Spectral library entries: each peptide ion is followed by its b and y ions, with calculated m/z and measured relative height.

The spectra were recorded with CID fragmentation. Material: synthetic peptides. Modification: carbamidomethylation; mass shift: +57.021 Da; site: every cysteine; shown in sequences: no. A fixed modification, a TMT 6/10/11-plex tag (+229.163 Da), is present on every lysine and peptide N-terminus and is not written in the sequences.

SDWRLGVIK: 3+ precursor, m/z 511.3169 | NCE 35
m/z 376.276, RelativeIntensity 4, id y1
m/z 387.708, RelativeIntensity 3, id b4^2
m/z 432.229, RelativeIntensity 60, id b2
m/z 489.360, RelativeIntensity 4, id y2
m/z 522.295, RelativeIntensity 1, id b7^2
m/z 550.861, RelativeIntensity 100, id y7^2
m/z 588.428, RelativeIntensity 2, id y3
m/z 645.450, RelativeIntensity 2, id y4
m/z 758.534, RelativeIntensity 3, id y5

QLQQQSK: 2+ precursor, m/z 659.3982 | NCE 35
m/z 358.229, RelativeIntensity 71, id b1
m/z 360.216, RelativeIntensity 5, id y4^2
m/z 376.276, RelativeIntensity 37, id y1
m/z 463.308, RelativeIntensity 42, id y2
m/z 471.313, RelativeIntensity 51, id b2
m/z 480.787, RelativeIntensity 6, id y6^2
m/z 591.366, RelativeIntensity 38, id y3
m/z 599.371, RelativeIntensity 74, id b3
m/z 719.425, RelativeIntensity 46, id y4
m/z 727.430, RelativeIntensity 34, id b4
m/z 847.484, RelativeIntensity 62, id y5
m/z 855.489, RelativeIntensity 42, id b5
m/z 942.521, RelativeIntensity 26, id b6
m/z 960.568, RelativeIntensity 100, id y6

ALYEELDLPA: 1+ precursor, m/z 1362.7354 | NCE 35
m/z 577.355, RelativeIntensity 2, id b3
m/z 706.397, RelativeIntensity 4, id b4
m/z 835.440, RelativeIntensity 8, id b5
m/z 948.524, RelativeIntensity 8, id b6
m/z 1062.535, RelativeIntensity 2, id y9
m/z 1063.551, RelativeIntensity 70, id b7
m/z 1176.635, RelativeIntensity 100, id b8
m/z 1273.688, RelativeIntensity 3, id b9